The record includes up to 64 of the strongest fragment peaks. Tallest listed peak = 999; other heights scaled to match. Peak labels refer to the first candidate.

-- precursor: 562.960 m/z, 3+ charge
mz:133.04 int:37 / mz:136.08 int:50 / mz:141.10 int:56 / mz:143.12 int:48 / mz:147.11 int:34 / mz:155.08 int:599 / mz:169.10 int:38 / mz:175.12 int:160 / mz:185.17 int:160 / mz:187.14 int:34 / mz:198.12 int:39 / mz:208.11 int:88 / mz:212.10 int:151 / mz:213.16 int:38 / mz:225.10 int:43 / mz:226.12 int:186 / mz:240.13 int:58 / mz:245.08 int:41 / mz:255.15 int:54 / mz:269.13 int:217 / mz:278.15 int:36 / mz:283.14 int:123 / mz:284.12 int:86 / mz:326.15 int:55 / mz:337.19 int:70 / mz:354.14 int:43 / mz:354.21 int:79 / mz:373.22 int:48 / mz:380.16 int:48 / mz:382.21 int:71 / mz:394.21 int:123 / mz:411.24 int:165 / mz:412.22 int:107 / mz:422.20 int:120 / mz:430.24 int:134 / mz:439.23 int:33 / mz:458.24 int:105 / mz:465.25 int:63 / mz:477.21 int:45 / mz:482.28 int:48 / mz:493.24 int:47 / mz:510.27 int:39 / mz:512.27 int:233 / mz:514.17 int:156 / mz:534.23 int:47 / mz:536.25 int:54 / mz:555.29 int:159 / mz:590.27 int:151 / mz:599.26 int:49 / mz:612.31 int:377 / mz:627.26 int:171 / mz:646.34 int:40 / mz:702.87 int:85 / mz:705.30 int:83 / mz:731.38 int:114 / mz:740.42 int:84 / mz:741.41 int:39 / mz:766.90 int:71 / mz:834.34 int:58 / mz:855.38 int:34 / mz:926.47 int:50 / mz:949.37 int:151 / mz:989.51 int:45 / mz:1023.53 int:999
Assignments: 175.12 [y(1)+] | 458.24 [y(4)+] | 555.29 [y(5)+] | 278.15 [y(5)++] | 612.31 [y(6)+] | 926.47 [y(9)+] | 1023.53 [y(10)+] | 512.27 [y(10)++] | 702.87 [y(14)++] | 731.38 [y(15)++] | 766.90 [y(16)++] | 155.08 [b(2)+] | 226.12 [b(3)+] | 283.14 [b(4)+] | 208.11 [b(3)-H2O+] | 477.21 [b(6)-NH3+] | 534.23 [b(7)-NH3+] | 646.34 [b(8)-H2O+] | 198.12 [a(3)+] | 255.15 [a(4)+] | 141.10 [internal-PA-CO] | 169.10 [internal-PA] | 212.10 [internal-PN] | 269.13 [internal-GPN] | 284.12 [internal-PGE] | 326.15 [internal-GPNG] | 382.21 [internal-PNGI] | 412.22 [internal-PGEK]
Potential peptides:
1. GPAGPNGIPGEKGPPGER (confident)
Formula: C72H115N23O24
Calculated monoisotopic mass: 1685.8485 Da
Intensity explained: 62%
Bond coverage: 9 of 17

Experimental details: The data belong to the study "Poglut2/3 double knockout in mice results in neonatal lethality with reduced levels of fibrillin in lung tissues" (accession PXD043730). This sample is of Mus musculus origin. The protease here was trypsin. These are HCD spectra acquired on Q Exactive.